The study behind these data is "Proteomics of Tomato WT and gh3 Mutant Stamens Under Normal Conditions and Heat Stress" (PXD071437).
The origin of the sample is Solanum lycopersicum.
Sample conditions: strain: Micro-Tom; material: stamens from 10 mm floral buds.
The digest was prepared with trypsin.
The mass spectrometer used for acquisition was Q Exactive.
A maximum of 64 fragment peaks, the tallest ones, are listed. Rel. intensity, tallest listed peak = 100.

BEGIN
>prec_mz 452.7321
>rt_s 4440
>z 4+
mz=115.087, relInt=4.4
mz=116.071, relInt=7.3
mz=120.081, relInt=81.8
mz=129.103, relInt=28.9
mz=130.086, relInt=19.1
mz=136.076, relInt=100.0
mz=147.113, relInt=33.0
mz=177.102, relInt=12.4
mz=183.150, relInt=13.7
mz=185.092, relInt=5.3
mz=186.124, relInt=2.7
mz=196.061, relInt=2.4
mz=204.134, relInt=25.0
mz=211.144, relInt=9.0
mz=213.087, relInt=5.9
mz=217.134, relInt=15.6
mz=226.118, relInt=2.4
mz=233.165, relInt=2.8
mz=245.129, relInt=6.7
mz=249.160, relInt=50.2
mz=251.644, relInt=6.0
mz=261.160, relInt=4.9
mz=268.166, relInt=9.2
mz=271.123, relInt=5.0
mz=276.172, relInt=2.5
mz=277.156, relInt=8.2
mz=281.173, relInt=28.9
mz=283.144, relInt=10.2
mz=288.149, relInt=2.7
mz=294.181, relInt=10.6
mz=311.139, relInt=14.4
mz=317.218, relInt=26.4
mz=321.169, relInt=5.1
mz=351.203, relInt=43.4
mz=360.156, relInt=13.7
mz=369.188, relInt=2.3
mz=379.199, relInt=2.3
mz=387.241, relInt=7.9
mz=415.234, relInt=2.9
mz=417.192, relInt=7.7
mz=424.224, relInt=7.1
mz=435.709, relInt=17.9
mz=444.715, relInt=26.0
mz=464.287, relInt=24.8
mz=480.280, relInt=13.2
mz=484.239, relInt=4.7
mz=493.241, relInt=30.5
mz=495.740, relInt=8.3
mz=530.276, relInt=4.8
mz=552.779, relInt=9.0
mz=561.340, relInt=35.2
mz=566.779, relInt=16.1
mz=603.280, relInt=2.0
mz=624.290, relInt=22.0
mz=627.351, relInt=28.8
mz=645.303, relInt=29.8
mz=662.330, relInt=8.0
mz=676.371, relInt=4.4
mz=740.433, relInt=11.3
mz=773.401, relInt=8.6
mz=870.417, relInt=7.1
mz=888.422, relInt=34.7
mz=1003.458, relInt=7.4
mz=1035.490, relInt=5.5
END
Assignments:
| m/z | ion |
|---|---|
| 120.081 | Imm-F |
| 129.103 | y1-H2O+ |
| 130.086 | y1-NH3+ |
| 147.113 | y1+ |
| 183.150 | internal PL-CO |
| 185.092 | internal DP-CO |
| 211.144 | internal PL |
| 213.087 | internal DP |
| 217.134 | internal PF-CO |
| 245.129 | internal PF |
| 268.166 | internal PLG |
| 271.123 | b2-NH3+ |
| 276.172 | y2-H2O+ |
| 277.156 | y2-NH3+ |
| 281.173 | y5++ |
| 288.149 | b2+ |
| 294.181 | y2+ |
| 351.203 | y3+ |
| 360.156 | internal DPF |
| 415.234 | internal PLGF |
| 417.192 | b3+ |
| 435.709 | b7-H2O++ |
| 444.715 | b7++ |
| 464.287 | y4+ |
| 484.239 | b8-H2O++ |
| 493.241 | b8++ |
| 530.276 | b4+ |
| 561.340 | y5+ |
| 566.779 | b9++ |
| 624.290 | b10++ |
| 645.303 | b5+ |
| 676.371 | y6+ |
| 773.401 | b6+ |
| 870.417 | b7-H2O+ |
| 888.422 | b7+ |
Proposed peptide: MRELDKDPFDPLGFK
Match probability: 0.99
Other contenders: none found
PTMs: none
Precursor error: +1.0 ppm
Intensity explained: 61%
Bonds covered: 13 of 14